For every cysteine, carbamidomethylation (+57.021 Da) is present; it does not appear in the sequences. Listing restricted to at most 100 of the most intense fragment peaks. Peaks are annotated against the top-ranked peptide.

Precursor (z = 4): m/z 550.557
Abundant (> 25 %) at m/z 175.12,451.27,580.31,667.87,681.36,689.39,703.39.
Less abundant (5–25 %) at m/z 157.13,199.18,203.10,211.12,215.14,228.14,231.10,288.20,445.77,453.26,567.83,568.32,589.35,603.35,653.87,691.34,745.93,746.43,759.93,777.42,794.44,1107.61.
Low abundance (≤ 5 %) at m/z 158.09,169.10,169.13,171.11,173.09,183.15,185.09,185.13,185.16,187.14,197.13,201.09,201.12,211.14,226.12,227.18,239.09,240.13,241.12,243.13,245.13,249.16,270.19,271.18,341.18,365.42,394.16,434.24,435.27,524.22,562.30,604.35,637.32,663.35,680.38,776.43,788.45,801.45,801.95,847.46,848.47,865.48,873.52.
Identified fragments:
ion	m/z
AL-CO internal	157.13
y1-NH3	158.09
PA internal	169.10
AE-CO internal	173.09
y1	175.12
AL internal	185.13
LT-CO internal	187.14
LT-H2O internal	197.13
AE internal	201.09
TE-CO internal	203.10
b2-NH3	211.12
LT internal	215.14
PAG internal	226.12
b2	228.14
TE internal	231.10
PF internal	245.13
y2-NH3	271.18
y2	288.20
y5^2	341.18
TEY internal	394.16
y3-NH3	434.24
b9^2	445.77
y3	451.27
b5	453.26
y4-H2O	562.30
b11^2	567.83
y4	580.31
b12^2	603.35
y5-H2O	663.35
b13^2	667.87
y5	681.36
b14^2	703.39
b15^2	759.93
y6-H2O	776.43
y6	794.44
b16-H2O^2	801.45
b16-H2O^2 13C	801.95
y7-H2O	847.46
y7	865.48
Proposed peptides:
#1 ARPAGPALRPFAEALTEYLR	near certain
Chemical formula: C100H159N29O27 | Matched intensity: 76% | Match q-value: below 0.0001 | Protein match: Uncharacterized protein (MXAN_4413, Q1D439) | Protein's organism: Myxococcus xanthus

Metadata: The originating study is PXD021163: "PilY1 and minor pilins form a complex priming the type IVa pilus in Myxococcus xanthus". The sample originates from Myxococcus xanthus DK 1622. The sample: strain: DK1622 derivative. Protease: trypsin. Measurements were performed with Q Exactive as the instrument.